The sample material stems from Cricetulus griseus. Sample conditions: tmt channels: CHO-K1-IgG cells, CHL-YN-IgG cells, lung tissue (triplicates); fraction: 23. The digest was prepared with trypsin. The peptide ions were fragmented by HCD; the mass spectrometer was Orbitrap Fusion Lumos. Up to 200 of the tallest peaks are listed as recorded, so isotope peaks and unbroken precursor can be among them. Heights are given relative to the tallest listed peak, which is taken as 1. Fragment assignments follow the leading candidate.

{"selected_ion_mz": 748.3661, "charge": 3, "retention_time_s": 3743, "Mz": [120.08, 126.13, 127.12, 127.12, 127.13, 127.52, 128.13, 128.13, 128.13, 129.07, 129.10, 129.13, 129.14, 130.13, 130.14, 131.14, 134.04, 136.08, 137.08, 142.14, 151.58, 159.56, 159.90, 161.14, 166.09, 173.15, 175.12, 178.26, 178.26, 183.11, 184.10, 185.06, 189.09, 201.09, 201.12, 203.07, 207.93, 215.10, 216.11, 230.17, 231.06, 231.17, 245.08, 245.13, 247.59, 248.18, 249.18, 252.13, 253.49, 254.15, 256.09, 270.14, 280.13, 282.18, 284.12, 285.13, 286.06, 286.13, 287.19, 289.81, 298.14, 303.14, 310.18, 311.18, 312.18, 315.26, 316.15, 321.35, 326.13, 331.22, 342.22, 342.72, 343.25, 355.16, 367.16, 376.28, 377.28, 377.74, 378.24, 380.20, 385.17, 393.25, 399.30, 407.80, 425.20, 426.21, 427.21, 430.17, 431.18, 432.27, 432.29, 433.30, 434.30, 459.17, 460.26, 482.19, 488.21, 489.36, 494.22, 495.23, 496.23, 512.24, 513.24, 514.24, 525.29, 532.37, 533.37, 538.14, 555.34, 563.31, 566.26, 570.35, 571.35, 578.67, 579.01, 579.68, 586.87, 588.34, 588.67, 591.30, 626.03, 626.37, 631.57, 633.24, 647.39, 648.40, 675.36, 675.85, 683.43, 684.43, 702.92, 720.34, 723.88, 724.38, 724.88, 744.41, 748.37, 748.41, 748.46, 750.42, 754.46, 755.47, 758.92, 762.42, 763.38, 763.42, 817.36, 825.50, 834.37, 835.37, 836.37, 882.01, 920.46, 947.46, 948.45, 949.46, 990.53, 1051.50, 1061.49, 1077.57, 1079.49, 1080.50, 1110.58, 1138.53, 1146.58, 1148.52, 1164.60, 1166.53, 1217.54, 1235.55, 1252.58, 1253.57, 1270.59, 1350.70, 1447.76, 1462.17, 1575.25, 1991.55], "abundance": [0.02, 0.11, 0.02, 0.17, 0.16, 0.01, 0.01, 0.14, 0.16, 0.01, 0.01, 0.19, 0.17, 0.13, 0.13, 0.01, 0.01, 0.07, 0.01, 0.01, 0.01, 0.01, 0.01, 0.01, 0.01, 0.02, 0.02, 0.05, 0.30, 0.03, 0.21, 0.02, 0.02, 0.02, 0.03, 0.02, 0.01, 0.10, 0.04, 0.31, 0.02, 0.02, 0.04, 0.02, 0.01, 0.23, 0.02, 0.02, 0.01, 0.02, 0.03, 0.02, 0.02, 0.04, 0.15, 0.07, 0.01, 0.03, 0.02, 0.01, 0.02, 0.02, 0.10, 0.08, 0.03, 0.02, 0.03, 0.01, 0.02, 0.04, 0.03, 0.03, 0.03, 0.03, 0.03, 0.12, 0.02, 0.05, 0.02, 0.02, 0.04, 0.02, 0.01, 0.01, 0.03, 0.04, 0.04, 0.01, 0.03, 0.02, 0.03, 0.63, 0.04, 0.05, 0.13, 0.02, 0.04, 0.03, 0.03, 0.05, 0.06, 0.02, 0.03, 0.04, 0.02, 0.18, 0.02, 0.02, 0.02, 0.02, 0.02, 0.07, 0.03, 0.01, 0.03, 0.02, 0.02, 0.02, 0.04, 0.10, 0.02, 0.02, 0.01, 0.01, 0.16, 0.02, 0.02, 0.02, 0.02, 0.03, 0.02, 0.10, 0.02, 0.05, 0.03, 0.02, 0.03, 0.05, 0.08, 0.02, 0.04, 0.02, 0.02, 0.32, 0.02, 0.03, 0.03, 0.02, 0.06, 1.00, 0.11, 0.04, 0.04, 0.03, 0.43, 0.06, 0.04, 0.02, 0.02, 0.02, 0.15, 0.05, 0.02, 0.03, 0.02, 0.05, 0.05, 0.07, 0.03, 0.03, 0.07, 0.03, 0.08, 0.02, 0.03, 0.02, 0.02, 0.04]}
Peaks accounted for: 835.37 b5 | 433.30 y2 | 948.45 b6 | 762.42 y5 | 230.17 tag ion | 129.13 reporter | 532.37 y3 | 127.12 reporter | 129.14 reporter | 128.13 reporter | 647.39 y4 | 127.13 reporter | 1079.49 b7 | 128.13 reporter | 130.14 reporter | 130.13 reporter | 460.26 b2 | 376.28 y1 | 836.37 b5 isotope | 126.13 reporter | 720.34 b4 | 215.10 internal DV | 591.30 b3 | 1166.53 b8 | 949.46 b6 isotope | 1164.60 y8 | 1080.50 b7 isotope | 459.17 internal K[Succinyl]DD | 1148.52 b8-H2O | 331.22 b1 | 990.53 y6 | 245.08 internal ED | 920.46 a6 | 434.30 y2 isotope | 431.18 internal SK[Succinyl]D | 1235.55 b9-H2O | 763.42 y5 isotope | 316.15 internal SK[Succinyl] | 817.36 b5-H2O | 1138.53 a8 | 1051.50 a7 | 1077.57 y7 | 231.17 tag ion isotope | 298.14 internal SK[Succinyl]-H2O | 744.41 y5-H2O | 203.07 internal DD-CO | 432.27 a2 | 533.37 y3 isotope | 563.31 a3 | 377.28 y1 isotope | 1146.58 y8-H2O | 648.40 y4 isotope | 231.06 internal DD | 1061.49 b7-H2O | 127.12 reporter | 131.14 reporter | 128.13 reporter
Potential peptides:
* [TMT6plex]-TEMEDLMSSK[Succinyl]DDVGK[TMT6plex]	0.90
Formula: C87[13C]8H157N19[15N]2O36S2 | Mass error: +0.6 ppm | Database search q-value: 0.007 | Measured neutral mass: 2242.076 Da